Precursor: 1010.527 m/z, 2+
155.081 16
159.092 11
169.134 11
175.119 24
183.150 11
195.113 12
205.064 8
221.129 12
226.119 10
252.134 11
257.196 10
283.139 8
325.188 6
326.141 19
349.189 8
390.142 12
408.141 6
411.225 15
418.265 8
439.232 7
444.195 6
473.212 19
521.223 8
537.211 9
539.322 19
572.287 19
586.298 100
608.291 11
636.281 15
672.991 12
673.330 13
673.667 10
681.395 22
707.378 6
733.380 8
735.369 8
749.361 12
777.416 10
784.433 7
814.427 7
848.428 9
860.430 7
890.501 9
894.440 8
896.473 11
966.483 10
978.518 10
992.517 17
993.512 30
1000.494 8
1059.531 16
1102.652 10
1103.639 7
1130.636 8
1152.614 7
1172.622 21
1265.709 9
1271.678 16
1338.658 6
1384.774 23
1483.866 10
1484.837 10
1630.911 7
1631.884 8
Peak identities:
205.064,b2
390.142,b5
408.141,YDE internal
411.225,y3
473.212,b6-CH4SO
521.223,LYDE internal
537.211,b6
539.322,y4
572.287,b7-CH4SO
608.291,a7
636.281,b7
749.361,b8
784.433,b9-CH4SO
848.428,b9
896.473,y7
1059.531,y8
1172.622,y9
1271.678,y10
1384.774,y11
1483.866,y12
1630.911,y13
Candidate sequences:
1. GM(+15.99)GGAFVLVLYDEIKKYT | 99%
Formula: C94H146N20O27S; Monoisotopic mass: 2019.0387 Da; Intensity explained: 33%; Bond coverage: 10 of 17; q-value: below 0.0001; Residues the ladder does not order: G1-M2, G3-A5, D12-I14, K16-T18

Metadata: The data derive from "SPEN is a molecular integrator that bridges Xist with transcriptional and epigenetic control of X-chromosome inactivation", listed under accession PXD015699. Taxonomy: Mus musculus. The proteins were cleaved with trypsin. How were the spectra acquired? On Q Exactive HF-X, using HCD.